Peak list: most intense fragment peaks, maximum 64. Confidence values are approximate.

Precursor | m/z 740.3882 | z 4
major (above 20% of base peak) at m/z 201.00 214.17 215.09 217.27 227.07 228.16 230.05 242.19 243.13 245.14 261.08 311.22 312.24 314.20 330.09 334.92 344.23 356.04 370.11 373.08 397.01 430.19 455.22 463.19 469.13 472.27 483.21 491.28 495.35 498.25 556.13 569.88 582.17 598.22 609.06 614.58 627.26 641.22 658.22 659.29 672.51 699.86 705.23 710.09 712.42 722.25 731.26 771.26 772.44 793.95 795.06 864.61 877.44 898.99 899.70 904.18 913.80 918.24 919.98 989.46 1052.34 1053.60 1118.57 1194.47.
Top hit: MK[Butyryl]PFVFITKPIPEEIEAFIGEHC[Carbamidomethyl]R - good, 85%
Calculated mass: 2957.5183 Da
Precursor mass error: +1.8 ppm
Matched intensity: 33%
Cleavages seen: 12 of 23
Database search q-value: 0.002
Protein: Glyoxylate reductase / Glyoxylate reductase / Hydroxypyruvate reductase (B4122_1746, A0AAP1E3X5)
Organism: Bacillus subtilis
Neutral mass: 2957.524 Da
Peaks accounted for: 334.92 y2 | 472.27 y3 | 658.22 y5 | 771.26 y6 | 918.24 y7 | 989.46 y8 | 495.35 y8^2+ | 1118.57 y9 | 793.95 y13^2+ | 898.99 y15^2+ | 330.09 b2 | 214.17 b3^2+ | 864.61 b14^2+ | 614.58 b15^3+ | 556.13 b4-18 | 659.29 y5 M+1 | 772.44 y6 M+1

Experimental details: The specimen is from Bacillus subtilis subsp. subtilis NCIB 3610 = ATCC 6051 = DSM 10. The proteins underwent trypsin digestion. Tandem mass spectra were obtained by HCD. Fragment tolerance: 0.5 m/z.